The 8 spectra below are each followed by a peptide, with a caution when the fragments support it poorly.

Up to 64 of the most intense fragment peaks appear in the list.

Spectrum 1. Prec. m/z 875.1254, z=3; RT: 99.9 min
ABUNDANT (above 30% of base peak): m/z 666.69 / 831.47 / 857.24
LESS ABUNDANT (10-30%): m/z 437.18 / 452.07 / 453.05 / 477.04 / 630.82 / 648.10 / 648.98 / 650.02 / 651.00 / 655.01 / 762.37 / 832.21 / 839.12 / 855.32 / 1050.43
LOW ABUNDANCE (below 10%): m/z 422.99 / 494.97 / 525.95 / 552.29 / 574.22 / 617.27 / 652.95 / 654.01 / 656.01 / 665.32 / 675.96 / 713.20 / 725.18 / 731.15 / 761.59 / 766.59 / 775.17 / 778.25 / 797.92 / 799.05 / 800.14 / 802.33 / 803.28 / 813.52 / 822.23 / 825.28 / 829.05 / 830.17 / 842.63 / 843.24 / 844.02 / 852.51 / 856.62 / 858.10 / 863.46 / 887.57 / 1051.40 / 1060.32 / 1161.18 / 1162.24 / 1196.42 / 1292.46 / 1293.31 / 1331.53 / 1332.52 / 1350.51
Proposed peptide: [TMTpro]-TTPPSVYPLAPGSAAQTNSM[Oxidation]VTL 45% or [TMTpro]-TTPPSVYPLAP[Oxidation]GSAAQTNSMVTL 15% or something else 40%
Explained peaks (first sequence):
b10 2+: 666.69
b7: 1050.43
b9 2+: 630.82
b21 2+: 1196.42
b6: 887.57

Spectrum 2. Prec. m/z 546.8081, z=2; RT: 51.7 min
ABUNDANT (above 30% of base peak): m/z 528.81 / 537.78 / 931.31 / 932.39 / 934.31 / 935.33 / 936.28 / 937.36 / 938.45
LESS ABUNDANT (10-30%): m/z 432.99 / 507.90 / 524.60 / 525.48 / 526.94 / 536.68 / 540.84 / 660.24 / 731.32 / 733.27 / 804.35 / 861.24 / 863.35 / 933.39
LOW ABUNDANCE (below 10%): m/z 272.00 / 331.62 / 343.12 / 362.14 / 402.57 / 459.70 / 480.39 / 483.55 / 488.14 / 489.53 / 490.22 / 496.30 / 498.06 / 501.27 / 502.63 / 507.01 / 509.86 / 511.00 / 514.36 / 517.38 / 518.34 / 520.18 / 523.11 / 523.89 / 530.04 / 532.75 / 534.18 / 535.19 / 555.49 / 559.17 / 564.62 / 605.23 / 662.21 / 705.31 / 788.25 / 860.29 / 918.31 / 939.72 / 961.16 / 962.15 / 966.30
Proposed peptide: [TMTpro]-GATAGAAGGR 99%
Mods: a TMTpro tag on the N-terminus
Molecular formula: C38[13C]7H78N14[15N]2O15
Calculated mass: 1091.6008 Da
Mass error: +0.8 ppm
Peptide ends: one end was not made by the enzyme
Residues whose order the peaks leave open: none
Explained peaks:
p-H2O 2+: 537.78
b7: 804.35
b6: 733.27
y9: 731.32
b8: 861.24
y8: 660.24
b4: 605.23
b1: 362.14
b5: 662.21
b9: 918.31
b3: 534.18
y7: 559.17
y4-NH3: 343.12
y6: 488.14
y3-NH3: 272.00
a6: 705.31

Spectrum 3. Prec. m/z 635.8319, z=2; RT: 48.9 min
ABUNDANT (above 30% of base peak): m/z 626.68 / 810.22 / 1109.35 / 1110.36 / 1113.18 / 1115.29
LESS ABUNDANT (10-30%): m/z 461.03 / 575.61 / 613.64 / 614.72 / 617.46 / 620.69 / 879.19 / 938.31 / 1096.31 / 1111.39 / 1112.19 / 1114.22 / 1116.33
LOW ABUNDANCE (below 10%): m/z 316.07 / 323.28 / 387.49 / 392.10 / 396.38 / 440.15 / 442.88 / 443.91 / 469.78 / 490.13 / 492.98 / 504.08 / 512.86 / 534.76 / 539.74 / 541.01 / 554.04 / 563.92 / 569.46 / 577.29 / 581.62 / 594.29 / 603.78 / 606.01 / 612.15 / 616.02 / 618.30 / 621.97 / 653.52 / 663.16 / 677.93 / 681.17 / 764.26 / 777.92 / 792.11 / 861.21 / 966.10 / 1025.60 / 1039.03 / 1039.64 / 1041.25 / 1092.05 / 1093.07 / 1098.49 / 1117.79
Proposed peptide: [TMTpro]-STTSEQSAR 99%
Mods: a TMTpro tag on the N-terminus
Molecular formula: C44[13C]7H88N14[15N]2O21
Calculated mass: 1269.6485 Da
Mass error: +0.5 ppm
Peptide ends: one end was not made by the enzyme
Residues whose order the peaks leave open: S7-A8
Explained peaks:
p-H2O 2+: 626.68
b5: 810.22
y4: 461.03
b6: 938.31
b8: 1096.31
y8: 879.19
b1: 392.10
b4-H2O: 663.16
b4: 681.17
b3: 594.29
y3-NH3: 316.07
y8-H2O: 861.21

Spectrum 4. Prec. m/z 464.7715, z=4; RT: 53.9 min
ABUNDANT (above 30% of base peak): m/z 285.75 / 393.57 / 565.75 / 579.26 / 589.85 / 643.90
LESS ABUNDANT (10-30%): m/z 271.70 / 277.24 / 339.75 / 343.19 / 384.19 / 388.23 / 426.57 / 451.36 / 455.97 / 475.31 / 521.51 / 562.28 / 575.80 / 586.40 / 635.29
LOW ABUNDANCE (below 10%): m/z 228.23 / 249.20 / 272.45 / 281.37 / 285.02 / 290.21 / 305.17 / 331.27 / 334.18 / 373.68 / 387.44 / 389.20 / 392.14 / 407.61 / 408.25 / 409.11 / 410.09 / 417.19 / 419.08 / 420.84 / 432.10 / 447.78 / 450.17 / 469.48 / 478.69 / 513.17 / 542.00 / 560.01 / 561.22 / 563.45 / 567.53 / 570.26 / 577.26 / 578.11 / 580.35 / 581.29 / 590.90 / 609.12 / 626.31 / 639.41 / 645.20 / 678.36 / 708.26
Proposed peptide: K[TMTpro]HDEINHVQK[TMTpro] 50% or [TMTpro]-KHDEINHVQK[TMTpro] 40%
Explained peaks (first sequence):
y8 2+: 643.90
b7 2+: 589.85
b2 2+: 285.75
y2: 579.26
b7 3+: 393.57
b6 2+: 521.51
y1: 451.36
y7 2+: 586.40
b3 2+: 343.19
y9 3+: 475.31
y2-NH3: 562.28
y3 2+: 339.75
b8 2+: 639.41
y2 13C: 580.35
y3: 678.36
y2-NH3 13C: 563.45

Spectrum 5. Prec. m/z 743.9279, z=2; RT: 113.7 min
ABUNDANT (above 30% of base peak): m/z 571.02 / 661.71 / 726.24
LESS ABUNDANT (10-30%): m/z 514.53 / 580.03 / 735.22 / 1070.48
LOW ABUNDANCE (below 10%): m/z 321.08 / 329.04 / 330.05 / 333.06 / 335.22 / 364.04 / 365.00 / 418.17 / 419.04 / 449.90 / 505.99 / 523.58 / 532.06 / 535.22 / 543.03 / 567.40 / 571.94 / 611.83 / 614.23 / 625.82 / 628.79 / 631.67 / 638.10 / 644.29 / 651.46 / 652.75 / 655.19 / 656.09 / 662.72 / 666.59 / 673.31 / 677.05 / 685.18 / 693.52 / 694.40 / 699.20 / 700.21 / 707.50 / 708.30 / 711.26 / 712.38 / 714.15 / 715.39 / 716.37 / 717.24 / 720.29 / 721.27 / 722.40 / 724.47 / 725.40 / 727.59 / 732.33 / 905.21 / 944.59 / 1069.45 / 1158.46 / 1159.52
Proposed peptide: [TMTpro]-LPVGTTATLYF 45% or something else 55%
Explained peaks:
b1: 418.17
b9: 1158.46
y2: 329.04
b1 13C: 419.04

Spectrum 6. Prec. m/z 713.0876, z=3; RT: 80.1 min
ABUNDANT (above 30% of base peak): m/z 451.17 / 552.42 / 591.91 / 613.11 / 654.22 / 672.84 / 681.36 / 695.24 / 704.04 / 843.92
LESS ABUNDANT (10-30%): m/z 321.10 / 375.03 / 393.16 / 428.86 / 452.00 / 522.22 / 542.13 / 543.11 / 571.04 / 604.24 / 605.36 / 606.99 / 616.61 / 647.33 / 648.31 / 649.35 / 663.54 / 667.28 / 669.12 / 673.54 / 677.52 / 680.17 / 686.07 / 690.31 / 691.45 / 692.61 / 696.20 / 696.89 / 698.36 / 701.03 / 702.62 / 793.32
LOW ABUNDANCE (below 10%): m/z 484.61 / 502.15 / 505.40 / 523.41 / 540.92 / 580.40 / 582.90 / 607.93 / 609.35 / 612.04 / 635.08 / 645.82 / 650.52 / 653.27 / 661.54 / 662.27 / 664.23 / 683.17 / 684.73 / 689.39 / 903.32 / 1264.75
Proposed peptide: [TMTpro]-GQASTGPVTQIIQTK[TMTpro] 99%
Mods: a TMTpro tag on the N-terminus and a TMTpro tag on K15
Molecular formula: C81[13C]14H163N21[15N]4O29
Calculated mass: 2136.2400 Da
Mass error: +0.5 ppm
Peptide ends: one end was not made by the enzyme
Residues whose order the peaks leave open: G1-S4, G6-P7, T9-Q10, Q13-T14
Explained peaks:
y10 2+: 695.24
b11 2+: 672.84
b14 2+: 843.92
y1: 451.17
y2 or b9 2+: 552.42
y3: 680.17
b4: 648.31
b10 2+: 616.61
y4 or b13 2+: 793.32
b7: 903.32
b8 2+: 502.15
y3-H2O: 662.27

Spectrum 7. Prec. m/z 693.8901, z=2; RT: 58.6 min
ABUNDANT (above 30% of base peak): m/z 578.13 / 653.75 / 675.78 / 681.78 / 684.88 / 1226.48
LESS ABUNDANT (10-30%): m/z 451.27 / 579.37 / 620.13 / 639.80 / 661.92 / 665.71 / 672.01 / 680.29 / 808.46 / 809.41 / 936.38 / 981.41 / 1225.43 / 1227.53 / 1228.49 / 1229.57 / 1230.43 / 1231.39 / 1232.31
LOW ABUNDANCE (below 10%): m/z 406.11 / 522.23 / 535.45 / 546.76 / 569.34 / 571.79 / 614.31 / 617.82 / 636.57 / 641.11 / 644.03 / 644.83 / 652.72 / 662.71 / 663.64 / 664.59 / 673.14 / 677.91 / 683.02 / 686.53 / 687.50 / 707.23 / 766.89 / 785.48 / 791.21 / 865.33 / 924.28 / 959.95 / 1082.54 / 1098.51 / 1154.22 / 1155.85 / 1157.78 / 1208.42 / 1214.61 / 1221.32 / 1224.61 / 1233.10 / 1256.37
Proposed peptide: [TMTpro]-TGDETGAK[TMTpro] 99%
Mods: a TMTpro tag on the N-terminus and a TMTpro tag on K8
Molecular formula: C46[13C]14H101N11[15N]4O21
Calculated mass: 1385.7648 Da
Mass error: +0.6 ppm
Peptide ends: one end was not made by the enzyme
Residues whose order the peaks leave open: G2-D3
Explained peaks:
p-H2O 2+: 684.88
b3: 578.13
y5: 809.41
b5: 808.46
y4: 680.29
b7: 936.38
y7: 981.41
y1: 451.27
b4: 707.23
b1: 406.11
y2: 522.23
b6: 865.33

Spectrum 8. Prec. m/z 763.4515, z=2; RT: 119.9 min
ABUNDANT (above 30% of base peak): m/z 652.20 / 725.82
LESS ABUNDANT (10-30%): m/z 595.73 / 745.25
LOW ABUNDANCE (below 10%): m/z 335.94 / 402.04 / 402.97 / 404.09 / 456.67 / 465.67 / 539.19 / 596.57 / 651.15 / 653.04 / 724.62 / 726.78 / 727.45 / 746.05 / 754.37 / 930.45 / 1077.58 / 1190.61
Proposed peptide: [TMTpro]-VTPQSLFILFG 90%
Mods: a TMTpro tag on the N-terminus
Molecular formula: C68[13C]7H117N13[15N]2O18
Calculated mass: 1524.8877 Da
Mass error: +0.5 ppm
Peptide ends: one end was not made by the enzyme
Residues whose order the peaks leave open: T2-L6, L9-G11
Explained peaks:
b8: 1190.61
b7: 1077.58
b1: 404.09
b6: 930.45

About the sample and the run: The sample derives from Homo sapiens. The study examines how the acetyltransferase KAT8 acts within the NSL and MSL complexes in human cells. For this interactome part, FLAG-tagged NSL complex members (KANSL2, KANSL3, KAT8) were immunoprecipitated from THP-1 cells and compared with parental THP-1 cells, four replicates each, multiplexed with TMTpro. Recorded for this sample: strain: THP-1; material: cells, anti-FLAG immunoprecipitate; treatment: anti-FLAG pull-down; mixed bait: parental, FLAG-KANSL2, FLAG-KANSL3, FLAG-KAT8. Digestion: trypsin. Spectra from Orbitrap Fusion Lumos, fragmentation method CID. Fragments were measured at unit resolution, so match them within 0.5 m/z.